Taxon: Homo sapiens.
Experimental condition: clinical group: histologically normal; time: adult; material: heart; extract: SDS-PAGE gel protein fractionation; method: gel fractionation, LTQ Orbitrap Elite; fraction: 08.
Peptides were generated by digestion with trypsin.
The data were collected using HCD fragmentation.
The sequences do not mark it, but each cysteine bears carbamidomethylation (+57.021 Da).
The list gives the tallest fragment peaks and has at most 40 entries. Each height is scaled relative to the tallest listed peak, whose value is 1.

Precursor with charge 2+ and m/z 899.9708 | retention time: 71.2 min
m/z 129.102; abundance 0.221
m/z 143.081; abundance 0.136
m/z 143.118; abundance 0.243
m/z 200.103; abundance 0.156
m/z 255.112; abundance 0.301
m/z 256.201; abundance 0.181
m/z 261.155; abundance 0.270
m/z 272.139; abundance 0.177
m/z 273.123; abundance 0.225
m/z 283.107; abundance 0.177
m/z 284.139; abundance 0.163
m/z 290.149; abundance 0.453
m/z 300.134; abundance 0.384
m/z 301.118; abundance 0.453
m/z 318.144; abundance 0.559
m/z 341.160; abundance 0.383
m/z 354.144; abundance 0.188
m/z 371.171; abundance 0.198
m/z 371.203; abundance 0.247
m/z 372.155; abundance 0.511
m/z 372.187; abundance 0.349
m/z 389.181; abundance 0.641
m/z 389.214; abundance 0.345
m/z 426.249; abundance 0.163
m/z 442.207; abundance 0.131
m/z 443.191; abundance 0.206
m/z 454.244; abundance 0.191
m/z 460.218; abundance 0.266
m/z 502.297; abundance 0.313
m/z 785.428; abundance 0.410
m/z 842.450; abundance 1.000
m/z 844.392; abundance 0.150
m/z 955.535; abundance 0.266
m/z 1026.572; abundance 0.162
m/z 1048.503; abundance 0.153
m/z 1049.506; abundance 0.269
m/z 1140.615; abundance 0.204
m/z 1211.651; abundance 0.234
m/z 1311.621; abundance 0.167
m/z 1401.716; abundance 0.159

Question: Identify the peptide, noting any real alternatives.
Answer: (ac)-QFAAQANAIGPWIQNK, 0.99

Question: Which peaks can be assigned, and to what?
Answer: y2 at 261.155, y3 at 389.214, y4 at 502.297, y6 at 785.428, y7 at 842.450, y8 at 955.535, y9 at 1026.572, y10 at 1140.615, y11 at 1211.651, b2 at 318.144, b3 at 389.181, b4 at 460.218, b8 at 844.392, y1-H2O at 129.102, y3-H2O at 371.203, y3-NH3 at 372.187, b2-H2O at 300.134, b2-NH3 at 301.118, b3-H2O at 371.171, b3-NH3 at 372.155, b4-H2O at 442.207, b4-NH3 at 443.191, a1 at 143.081, a2 at 290.149, AQ internal at 200.103, PW internal at 284.139, GPW internal at 341.160, IGPW internal at 454.244

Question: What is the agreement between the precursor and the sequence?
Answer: Theory gives m/z 899.9654; the error is then +6.0 ppm.

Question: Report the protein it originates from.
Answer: Alpha-actinin-2 (ACTN2, P35609), residues 641 to 656.

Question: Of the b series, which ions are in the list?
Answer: b2, b3, b4 and b8.

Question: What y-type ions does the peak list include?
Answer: y2, y3, y4, y6, y7, y8, y9, y10 and y11.